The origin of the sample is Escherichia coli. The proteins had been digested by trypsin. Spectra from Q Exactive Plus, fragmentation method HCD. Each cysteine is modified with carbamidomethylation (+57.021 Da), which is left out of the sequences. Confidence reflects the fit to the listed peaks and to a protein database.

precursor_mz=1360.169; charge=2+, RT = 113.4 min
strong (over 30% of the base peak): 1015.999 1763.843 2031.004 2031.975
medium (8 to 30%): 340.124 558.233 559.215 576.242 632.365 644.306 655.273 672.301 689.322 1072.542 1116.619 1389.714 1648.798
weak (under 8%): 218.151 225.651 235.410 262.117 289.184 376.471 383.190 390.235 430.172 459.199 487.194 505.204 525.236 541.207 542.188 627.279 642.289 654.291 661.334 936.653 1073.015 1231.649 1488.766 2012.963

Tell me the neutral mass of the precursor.
2718.323 Da = 2 × (m/z − 1.00728).

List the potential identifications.
ENNFALPAVN[Deamidated]CVGTDSINAVLETAAK
How sure: 99%

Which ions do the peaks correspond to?
218.15	y2
289.18	y3
390.24	y4
632.37	y6
1116.62	y11
1231.65	y12
1389.71	y14
1488.77	y15
1648.80	y16
1763.84	y17
2031.00	y20
1016.00	y20++
1072.54	y21++
505.20	b4
576.24	b5
689.32	b6
2012.96	y20-H2O
340.12	b3-H2O
487.19	b4-H2O
558.23	b5-H2O
559.22	b5-NH3
672.30	b6-NH3
262.12	internal NF
383.19	internal PAVN[Deamidated]
642.29	internal PAVN[Deamidated]CV

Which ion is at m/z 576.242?
m/z 576.242 represents b5, namely the first 5 residues (ENNFA), charge 1+.

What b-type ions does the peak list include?
b4, b5 and b6.

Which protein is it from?
Fructose-bisphosphate aldolase class 2 (fbaA, P0AB72), residues 27 to 52.